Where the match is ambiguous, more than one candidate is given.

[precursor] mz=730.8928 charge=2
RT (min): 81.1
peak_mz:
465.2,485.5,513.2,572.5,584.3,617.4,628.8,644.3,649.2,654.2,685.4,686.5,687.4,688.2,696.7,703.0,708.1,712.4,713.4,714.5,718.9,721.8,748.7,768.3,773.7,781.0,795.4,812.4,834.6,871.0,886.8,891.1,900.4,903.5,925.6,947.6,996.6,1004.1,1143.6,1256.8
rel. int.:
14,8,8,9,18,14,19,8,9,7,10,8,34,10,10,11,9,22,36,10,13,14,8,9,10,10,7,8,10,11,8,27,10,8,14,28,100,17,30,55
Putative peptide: ELQVGGEVLAFIW (secure)
Chemical formula: C70H105N15O19 | Calculated mass: 1459.7711 Da | Error: -0.0 ppm | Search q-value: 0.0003 | Protein: Small ribosomal subunit protein uS8 (rpsH, A0A1M5ZSA4) | Position in protein: 121-133 | Taxon: Butyrivibrio fibrisolvens | Residues the ladder does not order: E1-G6
Fragment matches: 465.2 = y3 | 649.2 = y5 | 748.7 = y6 | 584.3 = b6 | 713.4 = b7 | 812.4 = b8 | 925.6 = b9 | 996.6 = b10 | 1143.6 = b11 | 1256.8 = b12 | 795.4 = b8-NH3 | 685.4 = a7 | 721.8 = precursor-H2O++ | 714.5 = b7 13C

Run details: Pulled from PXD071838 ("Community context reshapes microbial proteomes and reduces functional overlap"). The protein sample was treated with trypsin for digestion. The method of fragmentation was CID. The fragment scans are low resolution (about ±0.5 m/z).